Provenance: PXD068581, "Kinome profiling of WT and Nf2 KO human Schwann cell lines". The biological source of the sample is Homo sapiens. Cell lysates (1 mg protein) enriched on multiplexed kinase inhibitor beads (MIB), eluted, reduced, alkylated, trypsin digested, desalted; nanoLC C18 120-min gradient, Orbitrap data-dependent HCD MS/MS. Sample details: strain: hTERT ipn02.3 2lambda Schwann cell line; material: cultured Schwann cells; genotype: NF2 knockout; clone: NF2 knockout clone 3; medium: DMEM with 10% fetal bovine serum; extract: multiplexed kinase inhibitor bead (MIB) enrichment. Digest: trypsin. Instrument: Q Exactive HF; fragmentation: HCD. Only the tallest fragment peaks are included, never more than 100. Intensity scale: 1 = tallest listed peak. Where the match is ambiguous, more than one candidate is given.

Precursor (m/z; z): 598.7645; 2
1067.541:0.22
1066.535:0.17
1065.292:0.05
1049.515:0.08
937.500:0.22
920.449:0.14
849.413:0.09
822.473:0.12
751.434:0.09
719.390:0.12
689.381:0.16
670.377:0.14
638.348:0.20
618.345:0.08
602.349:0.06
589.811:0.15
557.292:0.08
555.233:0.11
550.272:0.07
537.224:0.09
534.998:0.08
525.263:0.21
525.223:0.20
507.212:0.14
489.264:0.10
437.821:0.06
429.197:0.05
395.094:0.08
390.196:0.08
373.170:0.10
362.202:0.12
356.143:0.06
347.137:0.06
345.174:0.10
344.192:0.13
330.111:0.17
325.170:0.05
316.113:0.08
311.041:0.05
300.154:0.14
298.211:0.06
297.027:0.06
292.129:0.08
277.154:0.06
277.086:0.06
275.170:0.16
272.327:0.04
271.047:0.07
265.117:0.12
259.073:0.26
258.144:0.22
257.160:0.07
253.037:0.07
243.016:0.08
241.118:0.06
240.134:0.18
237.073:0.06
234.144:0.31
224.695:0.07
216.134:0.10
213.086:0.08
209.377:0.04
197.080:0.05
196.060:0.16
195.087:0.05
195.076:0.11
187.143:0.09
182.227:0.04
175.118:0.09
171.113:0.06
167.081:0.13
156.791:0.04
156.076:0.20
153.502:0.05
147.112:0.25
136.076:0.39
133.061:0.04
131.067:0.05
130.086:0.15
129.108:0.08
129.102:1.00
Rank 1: EM[Oxidation]AC[Carbamidomethyl]SIVDQK, 99%
Chemical formula: C47H81N13O19S2 | Precursor error: -5.7 ppm | Cleavages seen: 8 of 9 | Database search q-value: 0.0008 | Protein: Serine/threonine-protein kinase D1 (PRKD1, Q15139) | Residues: 79-88 | Species: Homo sapiens
Fragment assignments:
- y1-18, 129.102
- b2-18, 259.073
- y1, 147.112
- y2-17, 258.144
- b3-18, 330.111
- y6, 689.381
- y2, 275.170
- y1-17, 130.086
- y8, 920.449
- y4, 489.264
- y3-17, 373.170
- y7, 849.413
- y3, 390.196
- b2-64, 213.086
- y2-18, 257.160
- y5, 602.349
- b2, 277.086
Likely co-fragmented peptide: KEDALLYQSK/2 at m/z 597.82, with y2 234.144, y3 362.202, y4 525.263, b5 557.292, y5 638.348, b6 670.377, y6 751.434, y7 822.473, y8 937.500, y9 1066.535